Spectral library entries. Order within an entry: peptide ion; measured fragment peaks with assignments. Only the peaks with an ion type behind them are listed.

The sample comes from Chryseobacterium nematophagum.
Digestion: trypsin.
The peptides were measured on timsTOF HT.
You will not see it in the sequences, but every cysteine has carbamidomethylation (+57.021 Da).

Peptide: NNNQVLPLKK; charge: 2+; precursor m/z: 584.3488
275.206 7 y2
326.109 12 b3-NH3
339.241 15 internal-PLK
343.133 4 b3
388.294 5 y3
452.324 7 internal-LPLK
454.171 9 b4-NH3
467.334 5 y4-H2O
471.194 21 b4
485.346 100 y4
553.237 11 b5-NH3
570.264 14 b5
598.432 56 y5
666.322 9 b6-NH3
683.349 7 b6
697.498 45 y6
808.528 6 y7-NH3
825.557 32 y7
922.574 7 y8-NH3
939.600 40 y8
1053.646 14 y9
1167.689 56 precursor
ID confidence: almost certain, 99%